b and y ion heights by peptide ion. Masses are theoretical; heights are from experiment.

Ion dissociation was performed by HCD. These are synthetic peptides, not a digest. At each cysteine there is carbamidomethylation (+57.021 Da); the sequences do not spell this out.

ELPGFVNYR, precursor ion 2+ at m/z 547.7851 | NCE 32
(175.12,3) = y1
(243.13,5) = b2
(338.18,2) = y2
(426.72,100) = y7 2+
(452.23,12) = y3
(551.29,19) = y4
(698.36,20) = y5
(755.38,52) = y6
(852.44,45) = y7

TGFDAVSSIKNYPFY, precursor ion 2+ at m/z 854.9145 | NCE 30
(159.08,13) = b2
(182.08,14) = y1
(306.14,12) = b3
(329.15,27) = y2
(421.17,42) = b4
(426.20,100) = y3
(492.21,45) = b5
(589.27,20) = y4
(591.28,22) = b6
(642.32,5) = b12 2+
(678.31,5) = b7
(765.34,3) = b8
(831.40,34) = y6
(878.43,5) = b9
(944.49,11) = y7
(1031.52,14) = y8
(1118.55,55) = y9
(1120.56,13) = b11
(1217.62,19) = y10
(1283.63,38) = b12
(1288.66,9) = y11
(1403.68,5) = y12

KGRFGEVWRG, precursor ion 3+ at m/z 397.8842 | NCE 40
(186.12,3) = b2
(232.14,13) = y2
(418.22,59) = y3
(480.76,3) = b8 2+
(503.76,17) = y8 2+
(517.29,30) = y4
(532.28,100) = y9 2+
(646.33,32) = y5
(675.36,2) = b6
(703.35,28) = y6
(850.42,24) = y7

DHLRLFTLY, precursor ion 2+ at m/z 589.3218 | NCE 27
(182.08,77) = y1
(253.09,34) = b2
(295.17,37) = y2
(366.18,11) = b3
(391.72,12) = b6 2+
(396.21,7) = y3
(442.24,84) = b7 2+
(498.78,100) = b8 2+
(522.28,8) = b4
(531.81,15) = y8 2+
(635.36,10) = b5
(782.43,30) = b6
(812.47,13) = y6
(883.48,79) = b7
(925.55,36) = y7
(996.56,62) = b8

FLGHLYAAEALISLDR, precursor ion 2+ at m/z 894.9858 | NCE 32
(175.12,34) = y1
(261.16,5) = b2
(290.15,3) = y2
(318.18,1) = b3
(403.23,4) = y3
(455.24,47) = b4
(490.26,14) = y4
(537.27,1) = b10 2+
(568.32,38) = b5
(603.35,7) = y5
(716.43,6) = y6
(731.39,15) = b6
(736.40,13) = y13 2+
(764.91,8) = y14 2+
(787.47,17) = y7
(802.42,10) = b7
(821.45,2) = y15 2+
(873.46,5) = b8
(916.51,20) = y8
(987.55,35) = y9
(1002.50,3) = b9
(1058.58,51) = y10
(1073.54,4) = b10
(1186.63,4) = b11
(1221.65,100) = y11
(1299.71,2) = b12
(1334.73,46) = y12
(1471.79,2) = y13
(1528.81,5) = y14

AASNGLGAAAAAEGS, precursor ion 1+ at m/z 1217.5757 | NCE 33
(143.08,38) = b2
(401.18,67) = b5
(514.26,38) = b6
(571.28,64) = b7
(642.32,100) = b8
(713.36,87) = b9
(784.39,78) = b10
(855.43,33) = b11

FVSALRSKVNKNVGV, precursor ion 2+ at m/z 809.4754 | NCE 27
(247.14,5) = b2
(516.31,6) = y5
(615.87,17) = b11 2+
(630.36,11) = y6
(642.89,3) = y12 2+
(672.89,24) = b12 2+
(674.40,5) = b6
(686.41,5) = y13 2+
(722.43,100) = b13 2+
(750.94,23) = b14 2+
(761.43,4) = b7
(889.53,6) = b8
(988.59,10) = b9
(1102.64,6) = b10
(1230.73,8) = b11

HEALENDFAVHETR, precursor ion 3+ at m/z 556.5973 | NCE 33
(175.12,19) = y1
(226.12,2) = b4 2+
(267.11,49) = b2
(271.64,56) = y4 2+
(276.17,41) = y2
(290.64,2) = b5 2+
(321.17,20) = y5 2+
(338.15,14) = b3
(347.66,4) = b6 2+
(356.69,11) = y6 2+
(405.21,30) = y3
(430.22,21) = y7 2+
(451.23,29) = b4
(478.71,5) = b8 2+
(487.74,4) = y8 2+
(514.23,3) = b9 2+
(542.27,100) = y4
(544.76,7) = y9 2+
(580.27,28) = b5
(609.28,8) = y10 2+
(632.29,3) = b11 2+
(641.34,60) = y5
(665.82,11) = y11 2+
(694.32,11) = b6
(696.81,2) = b12 2+
(701.34,15) = y12 2+
(712.37,62) = y6
(765.86,6) = y13 2+
(809.34,74) = b7
(859.44,19) = y7
(956.41,14) = b8
(974.47,9) = y8
(1027.45,18) = b9
(1088.51,12) = y9
(1126.52,7) = b10
(1217.55,8) = y10